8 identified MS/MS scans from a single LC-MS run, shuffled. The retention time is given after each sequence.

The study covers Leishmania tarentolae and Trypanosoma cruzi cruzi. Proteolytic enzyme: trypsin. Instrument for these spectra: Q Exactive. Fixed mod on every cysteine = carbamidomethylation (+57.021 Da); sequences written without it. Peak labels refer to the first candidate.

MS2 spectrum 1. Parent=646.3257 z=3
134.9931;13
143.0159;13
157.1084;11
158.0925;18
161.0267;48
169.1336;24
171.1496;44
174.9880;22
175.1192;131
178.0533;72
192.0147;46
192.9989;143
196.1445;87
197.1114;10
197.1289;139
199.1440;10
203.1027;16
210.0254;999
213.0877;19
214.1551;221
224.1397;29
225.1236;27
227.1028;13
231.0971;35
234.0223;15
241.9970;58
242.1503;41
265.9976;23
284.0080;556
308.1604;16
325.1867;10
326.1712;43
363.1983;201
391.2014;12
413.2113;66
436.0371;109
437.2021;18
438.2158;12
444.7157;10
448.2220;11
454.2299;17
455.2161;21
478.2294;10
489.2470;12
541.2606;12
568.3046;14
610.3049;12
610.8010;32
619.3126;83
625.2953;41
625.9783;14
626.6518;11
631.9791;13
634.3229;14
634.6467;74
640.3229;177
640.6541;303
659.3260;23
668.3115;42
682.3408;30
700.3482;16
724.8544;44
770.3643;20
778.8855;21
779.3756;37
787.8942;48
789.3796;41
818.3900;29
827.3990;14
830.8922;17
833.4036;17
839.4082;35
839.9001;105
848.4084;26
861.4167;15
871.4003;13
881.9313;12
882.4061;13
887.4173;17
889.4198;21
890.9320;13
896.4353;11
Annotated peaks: y1 = 175.1192, y3 = 363.1983, y4 = 478.2294, y5 = 625.2953, y6++ = 391.2014, y7++ = 448.2220, y8++ = 541.2606, y9++ = 619.3126, y13++ = 848.4084, b2 = 242.1503, b6 = 700.3482, b12++ = 787.8942, b14++ = 881.9313, y1-H2O = 157.1084, y1-NH3 = 158.0925, y9-H2O++ = 610.3049, y9-NH3++ = 610.8010, y10-NH3++ = 668.3115, y11-NH3++ = 724.8544, y12-NH3++ = 789.3796, y13-H2O++ = 839.4082, y13-NH3++ = 839.9001, y14-NH3++ = 896.4353, b2-H2O = 224.1397, b2-NH3 = 225.1236, b3-H2O = 325.1867, b3-NH3 = 326.1712, b4-H2O = 454.2299, b4-NH3 = 455.2161, b5-NH3 = 568.3046, b6-H2O = 682.3408, b12-H2O++ = 778.8855, b12-NH3++ = 779.3756, a2 = 214.1551, precursor-H2O+++ = 640.3229, precursor-NH3+++ = 640.6541
Rank 1: QITEIDRWNRFDTSR
Confidence: 99%
Other candidates: -
tR = 91.1 min

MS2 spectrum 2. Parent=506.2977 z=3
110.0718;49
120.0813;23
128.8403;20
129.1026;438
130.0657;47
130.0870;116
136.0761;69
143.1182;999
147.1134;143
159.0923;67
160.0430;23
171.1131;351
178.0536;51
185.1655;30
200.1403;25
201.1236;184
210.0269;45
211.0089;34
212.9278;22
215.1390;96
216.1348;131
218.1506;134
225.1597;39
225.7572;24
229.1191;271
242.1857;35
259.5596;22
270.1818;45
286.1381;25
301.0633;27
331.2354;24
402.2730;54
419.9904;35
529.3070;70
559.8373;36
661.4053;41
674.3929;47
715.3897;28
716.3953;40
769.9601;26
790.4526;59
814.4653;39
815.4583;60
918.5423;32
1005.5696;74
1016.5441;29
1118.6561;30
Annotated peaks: y1 = 147.1134, y2 = 218.1506, y3 = 331.2354, y4 = 402.2730, y6 = 661.4053, y7 = 790.4526, y8 = 918.5423, y9 = 1005.5696, y10 = 1118.6561, y10++ = 559.8373, b2 = 171.1131, b3 = 270.1818, y1-H2O = 129.1026, y1-NH3 = 130.0870, y2-H2O = 200.1403, y2-NH3 = 201.1236, a2 = 143.1182, a3 = 242.1857, internal SK = 216.1348, internal VE = 229.1191
Rank 1: GLVEISKEMKALAK
Confidence: 99%
Other candidates: -
tR = 104.2 min

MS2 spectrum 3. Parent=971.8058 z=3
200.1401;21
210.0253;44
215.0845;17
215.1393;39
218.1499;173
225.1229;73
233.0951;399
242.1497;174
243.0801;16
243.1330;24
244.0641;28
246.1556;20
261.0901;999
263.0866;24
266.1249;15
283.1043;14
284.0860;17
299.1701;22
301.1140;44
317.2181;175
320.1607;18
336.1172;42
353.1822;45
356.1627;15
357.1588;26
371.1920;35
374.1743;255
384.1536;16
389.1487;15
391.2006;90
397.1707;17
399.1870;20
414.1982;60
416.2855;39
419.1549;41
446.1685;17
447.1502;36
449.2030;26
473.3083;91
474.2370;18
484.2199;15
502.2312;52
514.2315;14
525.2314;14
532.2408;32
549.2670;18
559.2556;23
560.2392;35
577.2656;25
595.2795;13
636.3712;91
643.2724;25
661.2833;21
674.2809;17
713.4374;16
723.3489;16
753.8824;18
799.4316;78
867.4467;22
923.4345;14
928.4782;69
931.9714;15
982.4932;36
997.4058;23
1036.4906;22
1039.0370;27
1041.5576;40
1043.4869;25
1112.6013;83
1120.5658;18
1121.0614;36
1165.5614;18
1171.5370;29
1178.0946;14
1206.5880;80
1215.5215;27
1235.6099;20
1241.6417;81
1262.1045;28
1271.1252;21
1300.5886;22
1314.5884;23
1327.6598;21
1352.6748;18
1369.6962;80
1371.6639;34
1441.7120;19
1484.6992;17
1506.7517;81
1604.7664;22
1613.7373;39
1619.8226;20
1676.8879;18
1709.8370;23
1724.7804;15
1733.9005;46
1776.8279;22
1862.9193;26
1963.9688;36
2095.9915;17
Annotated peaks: y2 = 218.1499, y3 = 317.2181, y4 = 416.2855, y5 = 473.3083, y6 = 636.3712, y7 = 799.4316, y8 = 928.4782, y9 = 1041.5576, y10 = 1112.6013, y11 = 1241.6417, y12 = 1369.6962, y13 = 1506.7517, y13++ = 753.8824, y14 = 1619.8226, y15 = 1676.8879, y16 = 1733.9005, y16++ = 867.4467, y17 = 1862.9193, y17++ = 931.9714, y18 = 1963.9688, y18++ = 982.4932, y19++ = 1039.0370, y20++ = 1120.5658, y21++ = 1178.0946, y22++ = 1206.5880, b2 = 261.0901, b3 = 374.1743, b4 = 502.2312, b5 = 559.2556, b6 = 674.2809, y2-H2O = 200.1401, y12-NH3 = 1352.6748, y23-NH3++ = 1262.1045, b2-H2O = 243.0801, b3-H2O = 356.1627, b4-H2O = 484.2199, a2 = 233.0951, a4 = 474.2370, internal LT = 215.1393, internal EL-H2O = 225.1229, internal LQ = 242.1497, internal EL = 243.1330, internal HQ = 266.1249, internal LQG = 299.1701, internal QGD = 301.1140, internal YGV = 320.1607, internal GDY = 336.1172, internal ELQ-H2O = 353.1822, internal ELQ = 371.1920, internal YYG = 384.1536, internal LQGD = 414.1982, internal GDYL = 449.2030, y20++ 13C = 1121.0614
Rank 1: MELQGDYLTEGGLHQEALEYYGVVAK
Confidence: 99%
Other candidates: -
tR = 132.8 min

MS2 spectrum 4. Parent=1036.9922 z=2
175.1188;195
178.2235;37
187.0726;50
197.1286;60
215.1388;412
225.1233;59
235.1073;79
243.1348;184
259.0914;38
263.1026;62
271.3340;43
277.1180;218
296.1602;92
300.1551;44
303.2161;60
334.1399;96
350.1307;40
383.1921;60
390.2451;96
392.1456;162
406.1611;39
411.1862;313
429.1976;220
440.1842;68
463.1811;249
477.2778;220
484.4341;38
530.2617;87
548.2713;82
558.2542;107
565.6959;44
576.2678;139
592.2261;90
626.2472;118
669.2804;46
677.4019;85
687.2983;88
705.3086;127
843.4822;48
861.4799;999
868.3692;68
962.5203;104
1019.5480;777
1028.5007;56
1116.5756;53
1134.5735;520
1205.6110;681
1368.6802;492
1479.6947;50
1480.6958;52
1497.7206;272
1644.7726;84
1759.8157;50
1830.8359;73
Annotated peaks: y1 = 175.1188, y2 = 303.2161, y3 = 390.2451, y4 = 477.2778, y6 = 677.4019, y8 = 861.4799, y9 = 962.5203, y10 = 1019.5480, y11 = 1134.5735, y12 = 1205.6110, y13 = 1368.6802, y14 = 1497.7206, y15 = 1644.7726, y16 = 1759.8157, y17 = 1830.8359, b2 = 243.1348, b4 = 429.1976, b5 = 576.2678, b6 = 705.3086, b7 = 868.3692, y11-H2O = 1116.5756, y14-H2O = 1479.6947, y14-NH3 = 1480.6958, b2-H2O = 225.1233, b3-H2O = 296.1602, b4-H2O = 411.1862, b5-H2O = 558.2542, b6-H2O = 687.2983, a2 = 215.1388, a5 = 548.2713, internal AD = 187.0726, internal YA = 235.1073, internal DF = 263.1026, internal FE = 277.1180, internal IAD = 300.1551, internal ADF = 334.1399, internal DFE = 392.1456, internal FEY = 440.1842, internal ADFE = 463.1811
Rank 1: EIADFEYADGTPSSISSKR
Confidence: 99%
Other candidates: -
tR = 92.2 min

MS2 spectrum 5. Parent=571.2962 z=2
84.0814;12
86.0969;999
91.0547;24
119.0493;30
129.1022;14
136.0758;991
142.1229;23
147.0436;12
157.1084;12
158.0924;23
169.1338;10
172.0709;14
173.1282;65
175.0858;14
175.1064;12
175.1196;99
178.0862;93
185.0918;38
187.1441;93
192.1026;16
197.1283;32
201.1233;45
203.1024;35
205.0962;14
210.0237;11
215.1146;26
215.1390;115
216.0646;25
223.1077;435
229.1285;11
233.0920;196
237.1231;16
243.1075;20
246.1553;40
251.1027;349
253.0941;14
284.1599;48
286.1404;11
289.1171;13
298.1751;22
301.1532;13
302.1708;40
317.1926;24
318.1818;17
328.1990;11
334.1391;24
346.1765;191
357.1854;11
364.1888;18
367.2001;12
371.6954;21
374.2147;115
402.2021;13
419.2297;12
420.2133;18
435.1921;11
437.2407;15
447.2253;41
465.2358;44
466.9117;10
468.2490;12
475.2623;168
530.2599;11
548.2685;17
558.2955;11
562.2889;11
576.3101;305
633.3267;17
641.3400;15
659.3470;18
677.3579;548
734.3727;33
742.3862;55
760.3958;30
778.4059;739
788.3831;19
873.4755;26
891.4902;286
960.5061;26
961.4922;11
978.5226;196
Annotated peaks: y1 = 175.1196, y2 = 246.1553, y3 = 317.1926, y4 = 374.2147, y5 = 475.2623, y6 = 576.3101, y7 = 677.3579, y8 = 778.4059, y9 = 891.4902, y10 = 978.5226, b2 = 251.1027, b3 = 364.1888, b4 = 465.2358, y1-H2O = 157.1084, y1-NH3 = 158.0924, y2-NH3 = 229.1285, y4-NH3 = 357.1854, y6-H2O = 558.2955, y7-H2O = 659.3470, y8-H2O = 760.3958, y9-H2O = 873.4755, y9-H2O++ = 437.2407, y10-H2O = 960.5061, y10-NH3 = 961.4922, b2-H2O = 233.0920, b3-H2O = 346.1765, b4-H2O = 447.2253, b5-H2O = 548.2685, a2 = 223.1077, precursor-H2O++ = 562.2889, internal SL-CO = 173.1282, internal TT-CO = 175.1064, internal TT-H2O = 185.0918, internal LT-CO = 187.1441, internal LT-H2O = 197.1283, internal SL = 201.1233, internal TT = 203.1024, internal LT = 215.1390, internal SLT-H2O = 284.1599, internal TGAA = 301.1532, internal SLT = 302.1708, imm L/I = 86.0969, imm Y = 136.0758
Rank 1: YSLTTTTGAAR
Confidence: 99%
Other candidates: -
tR = 57.5 min

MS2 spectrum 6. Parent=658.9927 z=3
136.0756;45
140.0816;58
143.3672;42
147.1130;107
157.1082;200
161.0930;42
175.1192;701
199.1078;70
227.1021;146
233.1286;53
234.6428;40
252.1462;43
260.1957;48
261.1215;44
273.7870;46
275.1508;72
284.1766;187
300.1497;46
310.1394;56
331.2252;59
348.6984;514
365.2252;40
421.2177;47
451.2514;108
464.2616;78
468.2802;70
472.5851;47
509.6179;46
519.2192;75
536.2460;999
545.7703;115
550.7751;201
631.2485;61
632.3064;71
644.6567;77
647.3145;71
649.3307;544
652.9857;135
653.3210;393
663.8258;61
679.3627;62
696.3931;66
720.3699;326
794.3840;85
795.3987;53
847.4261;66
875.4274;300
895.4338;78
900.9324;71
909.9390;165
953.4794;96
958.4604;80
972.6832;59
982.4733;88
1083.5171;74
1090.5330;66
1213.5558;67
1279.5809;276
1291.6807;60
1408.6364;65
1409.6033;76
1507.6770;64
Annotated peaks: y1 = 175.1192, y2 = 331.2252, y3 = 468.2802, y3++ = 234.6428, y4++ = 284.1766, y5 = 696.3931, y5++ = 348.6984, y9++ = 550.7751, y11++ = 663.8258, y12++ = 720.3699, y15++ = 909.9390, b3 = 421.2177, b4 = 536.2460, b5 = 649.3307, b7 = 875.4274, b11 = 1279.5809, b12 = 1408.6364, b13 = 1507.6770, b15++ = 900.9324, y1-H2O = 157.1082, y3-NH3 = 451.2514, y5-NH3 = 679.3627, y6-NH3 = 794.3840, y7-NH3 = 895.4338, y8-NH3 = 982.4733, y9-NH3 = 1083.5171, b4-NH3 = 519.2192, b5-NH3 = 632.3064, b8-H2O = 958.4604, precursor-H2O+++ = 652.9857, precursor-NH3+++ = 653.3210, internal PE-CO = 199.1078, internal PE = 227.1021, imm Y = 136.0756
Rank 1: RYTDIPETSTDEVHRR
Confidence: 99%
Other candidates: -
tR = 54.5 min

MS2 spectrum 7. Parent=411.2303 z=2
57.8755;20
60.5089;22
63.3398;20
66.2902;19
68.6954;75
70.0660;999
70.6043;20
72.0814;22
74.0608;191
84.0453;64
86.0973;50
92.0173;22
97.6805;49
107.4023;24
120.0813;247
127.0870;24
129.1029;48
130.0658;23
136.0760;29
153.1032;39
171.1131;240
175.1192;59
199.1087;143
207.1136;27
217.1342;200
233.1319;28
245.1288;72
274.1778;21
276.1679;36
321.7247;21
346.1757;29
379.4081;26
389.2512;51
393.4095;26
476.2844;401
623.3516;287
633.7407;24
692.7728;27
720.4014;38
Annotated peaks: y1 = 175.1192, y2 = 276.1679, y3 = 389.2512, y4 = 476.2844, y5 = 623.3516, y6 = 720.4014, b2 = 199.1087, b3 = 346.1757, a1 = 74.0608, a2 = 171.1131, internal PF-CO = 217.1342, internal PF = 245.1288, imm P = 70.0660, imm L/I = 86.0973, imm F = 120.0813
Rank 1: TPFSLTR
Confidence: 99%
Other candidates: -
tR = 69.8 min

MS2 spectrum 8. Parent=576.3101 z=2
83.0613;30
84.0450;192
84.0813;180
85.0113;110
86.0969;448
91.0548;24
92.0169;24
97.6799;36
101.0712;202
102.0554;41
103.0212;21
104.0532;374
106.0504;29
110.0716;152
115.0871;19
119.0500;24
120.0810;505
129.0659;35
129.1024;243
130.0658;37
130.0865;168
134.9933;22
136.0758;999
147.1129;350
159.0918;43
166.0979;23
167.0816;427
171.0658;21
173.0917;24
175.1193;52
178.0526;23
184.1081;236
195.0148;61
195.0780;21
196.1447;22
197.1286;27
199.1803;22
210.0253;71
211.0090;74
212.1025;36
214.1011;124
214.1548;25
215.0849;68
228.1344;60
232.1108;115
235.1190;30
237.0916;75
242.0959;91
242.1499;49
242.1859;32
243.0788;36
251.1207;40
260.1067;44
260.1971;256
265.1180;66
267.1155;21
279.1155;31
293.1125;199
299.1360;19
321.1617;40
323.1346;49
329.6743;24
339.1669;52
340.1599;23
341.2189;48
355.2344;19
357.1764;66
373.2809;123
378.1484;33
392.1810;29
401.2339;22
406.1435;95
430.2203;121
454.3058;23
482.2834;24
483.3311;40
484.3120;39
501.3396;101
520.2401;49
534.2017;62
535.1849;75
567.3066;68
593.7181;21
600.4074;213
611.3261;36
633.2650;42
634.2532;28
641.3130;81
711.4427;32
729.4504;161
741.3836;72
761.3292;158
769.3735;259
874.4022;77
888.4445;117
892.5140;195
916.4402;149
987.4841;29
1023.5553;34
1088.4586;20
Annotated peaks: y1 = 147.1129, y2 = 260.1971, y3 = 373.2809, y4 = 501.3396, y5 = 600.4074, y6 = 729.4504, y7 = 892.5140, y8 = 1023.5553, b2 = 260.1067, y1-H2O = 129.1024, y1-NH3 = 130.0865, y2-H2O = 242.1859, y4-H2O = 483.3311, y4-NH3 = 484.3120, y6-H2O = 711.4427, b2-H2O = 242.0959, b2-NH3 = 243.0788, b3-NH3 = 406.1435, b4-H2O = 534.2017, b4-NH3 = 535.1849, b5-H2O = 633.2650, b5-NH3 = 634.2532, b6-H2O = 761.3292, a1 = 101.0712, a2 = 232.1108, precursor-H2O++ = 567.3066, internal QI-CO = 214.1548, internal VQ = 228.1344, internal QI = 242.1499, internal YE-CO = 265.1180, internal YE = 293.1125, internal EVQ-H2O = 339.1669, internal VQI = 341.2189, internal QIL = 355.2344, internal EVQ = 357.1764, internal YEV = 392.1810, internal VQIL = 454.3058, internal YEVQ = 520.2401, imm E-H2O = 84.0450, imm K-NH3 = 84.0813, imm L/I = 86.0969, imm E = 102.0554, imm M = 104.0532, imm Y = 136.0758
Rank 1: QMYEVQILK
Confidence: 99%
Other candidates: -
Looks chimeric with: RWSPNQFMS [z=2] - y1 = 106.0504, y2 = 237.0916, b3 = 430.2203, b5 = 641.3130, b6 = 769.3735, b7 = 916.4402
tR = 96.1 min